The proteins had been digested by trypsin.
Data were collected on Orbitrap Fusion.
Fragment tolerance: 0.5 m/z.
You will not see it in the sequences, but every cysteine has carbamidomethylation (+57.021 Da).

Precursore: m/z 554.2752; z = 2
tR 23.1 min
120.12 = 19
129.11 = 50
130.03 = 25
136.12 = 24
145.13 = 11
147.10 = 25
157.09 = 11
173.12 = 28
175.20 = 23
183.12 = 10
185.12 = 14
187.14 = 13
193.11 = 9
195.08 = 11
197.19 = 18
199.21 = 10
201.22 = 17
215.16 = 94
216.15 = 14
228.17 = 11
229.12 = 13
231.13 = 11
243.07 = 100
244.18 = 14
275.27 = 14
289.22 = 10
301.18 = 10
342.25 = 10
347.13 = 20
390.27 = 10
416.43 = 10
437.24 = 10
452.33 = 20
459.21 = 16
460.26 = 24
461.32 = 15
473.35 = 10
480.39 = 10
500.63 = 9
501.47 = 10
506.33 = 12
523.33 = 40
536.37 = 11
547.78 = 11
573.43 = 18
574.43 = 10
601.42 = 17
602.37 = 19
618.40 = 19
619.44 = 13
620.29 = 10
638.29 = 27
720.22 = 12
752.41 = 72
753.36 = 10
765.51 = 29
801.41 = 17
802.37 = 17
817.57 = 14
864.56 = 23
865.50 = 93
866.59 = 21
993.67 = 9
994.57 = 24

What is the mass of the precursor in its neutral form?
From (m/z − 1.00728) × 2 we get 1106.536 Da.

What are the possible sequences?
LEINDAYNR
Match confidence: firm, 99%

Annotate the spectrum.
y1 = 175.20, y2 = 289.22, y3 = 452.33, y4 = 523.33, y6 = 752.41, y7 = 865.50, y8 = 994.57, b2 = 243.07, y4-17 = 506.33, b7-18 = 801.41, a2 = 215.16, y5 or b6-18 = 638.29, immonium Y = 136.12, y6 isotope = 753.36, y7 isotope = 866.59

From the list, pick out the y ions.
y1, y2, y3, y4, y6, y7 and y8.

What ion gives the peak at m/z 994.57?
The ion observed at m/z 994.57 is y8. It represents the last 8 residues (EINDAYNR), charge 1+.

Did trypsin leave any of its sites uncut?
None present.

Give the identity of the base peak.
Identity of m/z 243.07: b2 - the first 2 residues (LE), charge 1+.